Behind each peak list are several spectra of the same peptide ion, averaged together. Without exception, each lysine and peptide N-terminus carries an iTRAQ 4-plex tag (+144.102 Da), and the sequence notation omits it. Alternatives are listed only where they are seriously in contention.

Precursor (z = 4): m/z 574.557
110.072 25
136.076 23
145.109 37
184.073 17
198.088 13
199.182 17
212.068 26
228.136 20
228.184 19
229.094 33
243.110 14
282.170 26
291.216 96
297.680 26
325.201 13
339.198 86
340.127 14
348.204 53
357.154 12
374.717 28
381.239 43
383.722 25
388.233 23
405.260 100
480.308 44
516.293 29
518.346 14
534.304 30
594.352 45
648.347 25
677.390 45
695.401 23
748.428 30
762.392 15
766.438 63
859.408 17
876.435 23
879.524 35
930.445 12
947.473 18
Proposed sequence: HVVNTALINNQANNNENK
P(correct): 99%
Formula: C90[13C]6H159N31[15N]2O32
Theoretical neutral mass: 2294.1971 Da
Bonds covered: 14 of 17
Residues the ladder does not order: I8-Q11
Matched peaks:
| m/z | ion |
|---|---|
| 110.07 | imm H |
| 145.11 | cleaved tag |
| 228.14 | int(IN) |
| 229.09 | int(NN) |
| 243.11 | int(NQ) |
| 282.17 | b1 |
| 291.22 | y1 |
| 297.68 | b4^2 |
| 339.20 | b5-H2O^2 |
| 348.20 | b5^2 |
| 357.15 | int(NNQ) |
| 374.72 | b6-H2O^2 |
| 381.24 | b2 |
| 383.72 | b6^2 |
| 388.23 | y2-NH3 |
| 405.26 | y2 |
| 480.31 | b3 |
| 516.29 | y3-H2O |
| 534.30 | y3 |
| 594.35 | b4 |
| 648.35 | y4 |
| 677.39 | b5-H2O |
| 695.40 | b5 |
| 748.43 | b6-H2O |
| 762.39 | y5 |
| 766.44 | b6 |
| 859.41 | y6-NH3 |
| 876.44 | y6 |
| 879.52 | b7 |
| 930.45 | y7-NH3 |
| 947.47 | y7 |

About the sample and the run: Material from Plasmodium falciparum was analysed. The technique used to fragment the peptides was HCD.